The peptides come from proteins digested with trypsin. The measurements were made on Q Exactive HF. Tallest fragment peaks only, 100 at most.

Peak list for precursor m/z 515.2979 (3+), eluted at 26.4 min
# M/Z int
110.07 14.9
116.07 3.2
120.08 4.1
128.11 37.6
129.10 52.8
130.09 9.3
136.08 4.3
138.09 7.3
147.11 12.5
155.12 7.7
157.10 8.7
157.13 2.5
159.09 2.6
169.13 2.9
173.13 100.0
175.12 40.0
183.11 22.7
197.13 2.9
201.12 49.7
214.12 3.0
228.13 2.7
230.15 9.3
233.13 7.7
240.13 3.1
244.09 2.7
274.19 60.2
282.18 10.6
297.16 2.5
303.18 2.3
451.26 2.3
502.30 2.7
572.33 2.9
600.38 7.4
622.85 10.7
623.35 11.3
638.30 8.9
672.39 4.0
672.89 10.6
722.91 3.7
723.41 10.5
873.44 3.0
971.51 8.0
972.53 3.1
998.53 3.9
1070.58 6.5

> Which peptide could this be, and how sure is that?
VTVTKDELRVEVR (confidence 0.99)

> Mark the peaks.
ion	m/z
a2	173.13
y2	274.19
b2	201.12
y1	175.12
b2-H2O	183.11
y10++ 13C	623.35
y10++	622.85
b3-H2O	282.18
internal-TK	230.15
y11++	672.39
y8-NH3	998.53
y12++	722.91
y9++	572.33
y4	502.30

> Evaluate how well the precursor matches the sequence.
m/z (calc) = 515.2983; error = -0.7 ppm.

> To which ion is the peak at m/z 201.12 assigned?
Assignment for m/z 201.12: b2, i.e. the first 2 residues (VT), charge 1+.

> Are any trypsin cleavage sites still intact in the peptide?
n = 2; after K5 and R9.

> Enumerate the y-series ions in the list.
y1, y2, y4, y9, y10, y11 and y12.